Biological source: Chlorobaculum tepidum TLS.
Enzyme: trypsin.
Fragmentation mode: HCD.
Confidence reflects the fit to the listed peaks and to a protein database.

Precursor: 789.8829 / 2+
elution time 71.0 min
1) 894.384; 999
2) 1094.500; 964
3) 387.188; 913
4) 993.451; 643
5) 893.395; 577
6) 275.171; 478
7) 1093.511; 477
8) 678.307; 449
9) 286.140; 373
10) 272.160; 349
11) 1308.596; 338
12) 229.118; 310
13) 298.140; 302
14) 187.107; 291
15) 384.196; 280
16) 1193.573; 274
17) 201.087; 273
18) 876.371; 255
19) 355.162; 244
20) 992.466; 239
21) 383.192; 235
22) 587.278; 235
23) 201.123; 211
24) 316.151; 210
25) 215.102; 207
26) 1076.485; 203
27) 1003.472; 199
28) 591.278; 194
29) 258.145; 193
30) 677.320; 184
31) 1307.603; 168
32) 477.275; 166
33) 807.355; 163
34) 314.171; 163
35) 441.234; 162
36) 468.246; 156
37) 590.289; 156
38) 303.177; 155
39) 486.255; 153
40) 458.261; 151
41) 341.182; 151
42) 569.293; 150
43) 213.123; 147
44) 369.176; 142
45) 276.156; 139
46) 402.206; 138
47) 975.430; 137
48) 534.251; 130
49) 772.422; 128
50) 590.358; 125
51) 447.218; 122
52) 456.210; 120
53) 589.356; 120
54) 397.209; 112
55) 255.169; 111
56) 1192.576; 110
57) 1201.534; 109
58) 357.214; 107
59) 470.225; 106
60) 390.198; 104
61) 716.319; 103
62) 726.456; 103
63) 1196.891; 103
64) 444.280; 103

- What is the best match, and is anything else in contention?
  TGIDVTVSESGSGNGAK, almost certain, 99%

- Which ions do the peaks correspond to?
  201.123 -> y2-NH3, 258.145 -> y3-NH3, 272.160 -> b3, 275.171 -> y3, 286.140 -> internal-GID, 298.140 -> internal-DVT-H2O, 316.151 -> internal-DVT, 369.176 -> b4-H2O, 387.188 -> b4, 458.261 -> a5, 468.246 -> b5-H2O, 486.255 -> b5, 569.293 -> b6-H2O, 590.289 -> y7, 677.320 -> y8, 876.371 -> y10-NH3, 893.395 -> y10, 975.430 -> y11-NH3, 992.466 -> y11, 1076.485 -> y12-NH3, 1093.511 -> y12, 1192.576 -> y13, 1307.603 -> y14

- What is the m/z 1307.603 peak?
  At m/z 1307.603 the ion is y14, which denotes the last 14 residues (DVTVSESGSGNGAK), charge 1+.

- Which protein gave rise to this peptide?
  Phosphate-binding protein (CT0895, Q8KDZ9), residues 51 to 67.